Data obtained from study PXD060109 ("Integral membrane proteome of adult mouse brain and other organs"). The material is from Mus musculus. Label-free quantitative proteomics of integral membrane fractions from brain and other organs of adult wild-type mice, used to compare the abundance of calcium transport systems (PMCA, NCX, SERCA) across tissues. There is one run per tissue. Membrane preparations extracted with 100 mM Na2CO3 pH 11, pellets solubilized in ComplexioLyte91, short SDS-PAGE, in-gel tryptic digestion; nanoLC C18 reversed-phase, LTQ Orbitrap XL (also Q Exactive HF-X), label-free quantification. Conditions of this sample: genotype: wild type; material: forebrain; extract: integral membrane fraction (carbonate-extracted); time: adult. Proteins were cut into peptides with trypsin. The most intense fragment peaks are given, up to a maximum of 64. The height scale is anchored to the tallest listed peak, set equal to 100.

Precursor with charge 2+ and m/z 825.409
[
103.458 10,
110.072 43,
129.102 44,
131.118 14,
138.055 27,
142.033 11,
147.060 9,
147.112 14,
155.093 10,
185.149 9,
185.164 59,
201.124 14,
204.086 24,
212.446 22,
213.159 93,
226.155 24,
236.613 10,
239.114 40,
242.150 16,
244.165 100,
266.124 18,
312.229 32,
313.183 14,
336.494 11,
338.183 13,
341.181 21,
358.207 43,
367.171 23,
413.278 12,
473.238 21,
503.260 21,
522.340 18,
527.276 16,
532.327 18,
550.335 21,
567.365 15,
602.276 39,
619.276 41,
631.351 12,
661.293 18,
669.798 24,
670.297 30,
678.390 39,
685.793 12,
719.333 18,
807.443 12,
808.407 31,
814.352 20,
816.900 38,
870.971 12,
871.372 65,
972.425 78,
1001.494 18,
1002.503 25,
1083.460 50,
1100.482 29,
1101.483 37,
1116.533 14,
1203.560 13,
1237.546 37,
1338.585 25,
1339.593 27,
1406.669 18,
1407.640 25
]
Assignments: y1 +K (147.11), y2 +P (244.17), y3 +N (358.21), y4 +D (473.24), y5 +E (602.28), y7 +PD (814.35), y8 +G (871.37), y9 +T (972.43), y10 +Q (1100.48), y11 +H (1237.55), y11^2 (619.28), y12 +T (1338.59), y12^2 (669.80), y13^2 +V (719.33), b2 +VL (213.16), b3 +V (312.23), b4 +T (413.28), b5 +H (550.34), b6 +Q (678.39), b13 (1406.67), y1-18 (129.10), y2-18 (226.16), y3-17 (341.18), y10-17 (1083.46), y12-17^2 (661.29), b5-18 (532.33), a2 (185.16), a5 (522.34), parent-17^2 (816.90), internal VT (201.12), internal TH (239.11), internal HQ (266.12), internal VTH (338.18), internal THQ (367.17), imm H (110.07), y12^2+i (670.30), y10+i (1101.48), y12+i (1339.59)
Likeliest peptide: VLVTHQTGPDEDNPK
Probability correct: 99%
Modified residues: none
Calculated monoisotopic mass: 1648.8057 Da
Backbone bonds with an ion: 12 of 14
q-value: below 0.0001
Protein match: Plexin-A4 (Plxna4, Q80UG2)
Position in protein: 79-93